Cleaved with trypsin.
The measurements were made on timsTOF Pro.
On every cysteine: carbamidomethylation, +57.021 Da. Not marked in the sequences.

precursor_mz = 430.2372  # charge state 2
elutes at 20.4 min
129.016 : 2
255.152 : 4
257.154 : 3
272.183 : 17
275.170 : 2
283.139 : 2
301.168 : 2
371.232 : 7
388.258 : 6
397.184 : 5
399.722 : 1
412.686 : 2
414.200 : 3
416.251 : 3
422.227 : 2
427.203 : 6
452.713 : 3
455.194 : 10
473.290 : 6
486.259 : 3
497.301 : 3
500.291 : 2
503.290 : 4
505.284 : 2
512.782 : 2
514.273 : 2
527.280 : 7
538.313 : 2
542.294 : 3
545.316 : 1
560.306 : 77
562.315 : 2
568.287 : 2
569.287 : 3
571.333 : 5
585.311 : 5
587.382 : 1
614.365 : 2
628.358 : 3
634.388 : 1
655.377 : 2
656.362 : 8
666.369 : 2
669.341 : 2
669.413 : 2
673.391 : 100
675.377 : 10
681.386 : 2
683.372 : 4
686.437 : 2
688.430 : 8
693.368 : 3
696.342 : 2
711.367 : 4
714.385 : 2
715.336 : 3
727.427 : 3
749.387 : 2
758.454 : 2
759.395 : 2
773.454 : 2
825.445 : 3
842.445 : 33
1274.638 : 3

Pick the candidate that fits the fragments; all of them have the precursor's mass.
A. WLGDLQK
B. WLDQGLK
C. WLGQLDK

A, peptide WLGDLQK.

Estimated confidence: 0.99
Identified fragments: y2 (275.170), y3 (388.258), y4 (503.290), y5 (560.306), y6 (673.391), b5 (585.311), y3-NH3 (371.232), y4-NH3 (486.259), y5-H2O (542.294), y6-H2O (655.377), y6-NH3 (656.362), b6-NH3 (696.342), int. GDLQ (414.200)